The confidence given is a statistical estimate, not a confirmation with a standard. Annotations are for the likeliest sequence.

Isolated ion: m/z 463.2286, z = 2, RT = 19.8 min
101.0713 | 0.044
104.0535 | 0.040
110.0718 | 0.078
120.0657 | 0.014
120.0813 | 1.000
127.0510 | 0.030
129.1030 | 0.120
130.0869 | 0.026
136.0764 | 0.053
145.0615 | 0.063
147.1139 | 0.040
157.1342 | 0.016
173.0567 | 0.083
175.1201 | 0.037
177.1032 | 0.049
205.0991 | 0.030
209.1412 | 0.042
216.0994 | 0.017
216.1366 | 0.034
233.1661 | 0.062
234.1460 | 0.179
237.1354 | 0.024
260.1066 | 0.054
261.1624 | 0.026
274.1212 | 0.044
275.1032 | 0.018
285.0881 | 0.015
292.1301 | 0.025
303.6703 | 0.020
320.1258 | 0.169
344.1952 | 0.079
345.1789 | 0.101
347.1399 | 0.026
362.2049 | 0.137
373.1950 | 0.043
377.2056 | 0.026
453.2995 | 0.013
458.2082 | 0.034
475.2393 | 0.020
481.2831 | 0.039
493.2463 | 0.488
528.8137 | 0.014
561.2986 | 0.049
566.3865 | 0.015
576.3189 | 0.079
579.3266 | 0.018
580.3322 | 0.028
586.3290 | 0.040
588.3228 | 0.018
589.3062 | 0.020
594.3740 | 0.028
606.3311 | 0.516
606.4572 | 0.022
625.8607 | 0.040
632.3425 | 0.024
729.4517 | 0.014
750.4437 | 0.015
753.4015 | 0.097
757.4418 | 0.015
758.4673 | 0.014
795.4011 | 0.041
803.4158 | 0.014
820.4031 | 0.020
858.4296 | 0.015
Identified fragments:
mz,ion
147.11,y1
234.15,y2
362.20,y3
493.25,y4
606.33,y5
303.67,y5^2
753.40,y6
377.21,y6^2
173.06,b2
320.13,b3
129.10,y1-18
130.09,y1-17
216.14,y2-18
344.20,y3-18
345.18,y3-17
475.24,y4-18
588.32,y5-18
589.31,y5-17
145.06,a2
292.13,a3
177.10,GF-28 internal
205.10,GF internal
216.10,QS internal
233.17,FL-28 internal
260.11,MQ internal
261.16,FL internal
347.14,MQS internal
373.20,LMQ internal
101.07,imm(Q)
104.05,imm(M)
120.08,imm(F)
Best match: DGFLMQSK
Estimated confidence: confident, 99%
Molecular formula: C40H64N10O13S | Intensity explained: 79% | Bonds covered: 6 of 7 | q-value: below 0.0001 | Protein: Formate--tetrahydrofolate ligase (fhs, A0A8S0VVP6) | Organism: Acididesulfobacillus acetoxydans | Observed mass: 924.443 Da | Stretches of unproven order: D1-G2
Probable second peptide in the scan: RPNLIYAGESIR, charge 3, m/z 463.59; its peaks: y1 175.12, y5 561.30, b5 594.37, y6 632.34, b6 757.44, y7 795.40

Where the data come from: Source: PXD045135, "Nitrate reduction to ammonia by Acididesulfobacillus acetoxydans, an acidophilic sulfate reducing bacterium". Organism of origin: Acididesulfobacillus acetoxydans. Sample conditions: strain: DSM 29876; material: cells; medium: anoxic basal medium with glycerol and yeast extract; time: mid-exponential phase; treatment: sulfate as electron acceptor (20 mM sulfate). The peptides come from proteins digested with trypsin. Instrument: Orbitrap Exploris 480; fragmentation: HCD.